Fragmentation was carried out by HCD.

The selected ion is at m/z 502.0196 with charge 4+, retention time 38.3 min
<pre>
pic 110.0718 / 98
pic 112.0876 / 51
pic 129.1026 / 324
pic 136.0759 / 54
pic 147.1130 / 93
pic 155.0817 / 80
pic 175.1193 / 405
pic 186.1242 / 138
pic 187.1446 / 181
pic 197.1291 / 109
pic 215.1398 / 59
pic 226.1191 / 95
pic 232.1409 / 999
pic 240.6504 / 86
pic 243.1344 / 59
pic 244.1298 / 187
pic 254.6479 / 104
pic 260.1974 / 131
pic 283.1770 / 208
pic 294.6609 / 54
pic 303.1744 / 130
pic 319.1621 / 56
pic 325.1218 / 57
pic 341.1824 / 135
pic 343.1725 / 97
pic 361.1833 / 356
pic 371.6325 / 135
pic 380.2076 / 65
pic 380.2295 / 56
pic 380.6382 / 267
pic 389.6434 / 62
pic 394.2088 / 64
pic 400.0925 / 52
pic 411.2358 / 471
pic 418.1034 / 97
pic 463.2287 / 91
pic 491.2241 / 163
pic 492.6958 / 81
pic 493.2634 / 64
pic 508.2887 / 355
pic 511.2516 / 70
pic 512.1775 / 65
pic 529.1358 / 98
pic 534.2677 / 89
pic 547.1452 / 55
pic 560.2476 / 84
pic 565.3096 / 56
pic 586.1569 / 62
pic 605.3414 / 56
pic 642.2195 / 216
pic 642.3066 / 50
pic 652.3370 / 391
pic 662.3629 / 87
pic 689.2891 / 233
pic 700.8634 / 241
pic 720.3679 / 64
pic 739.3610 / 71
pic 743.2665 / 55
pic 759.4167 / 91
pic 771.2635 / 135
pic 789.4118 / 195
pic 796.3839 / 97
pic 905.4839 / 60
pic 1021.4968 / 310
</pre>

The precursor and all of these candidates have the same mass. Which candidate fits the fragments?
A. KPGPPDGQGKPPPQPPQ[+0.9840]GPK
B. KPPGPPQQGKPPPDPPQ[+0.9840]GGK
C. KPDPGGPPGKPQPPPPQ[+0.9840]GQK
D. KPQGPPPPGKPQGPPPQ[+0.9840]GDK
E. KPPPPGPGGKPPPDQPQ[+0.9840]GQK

D
Matching b and y ions: 3 for A, 7 for B, 2 for C, 14 for D and 1 for E.

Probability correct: 0.98
Matched peaks: 129.1026 -> y1-H2O, 147.1130 -> y1, 244.1298 -> y2-H2O, 254.6479 -> b5++, 283.1770 -> internal-PGK, 294.6609 -> b6-NH3++, 303.1744 -> b6++, 319.1621 -> y3, 361.1833 -> y7-H2O++, 380.2295 -> internal-PPGK, 394.2088 -> b4-NH3, 411.2358 -> b4, 508.2887 -> b5, 511.2516 -> y10++, 565.3096 -> internal-PGKPQG, 605.3414 -> b6, 642.3066 -> y6, 652.3370 -> y13++, 700.8634 -> y14++, 739.3610 -> y7, 796.3839 -> y8, 1021.4968 -> y10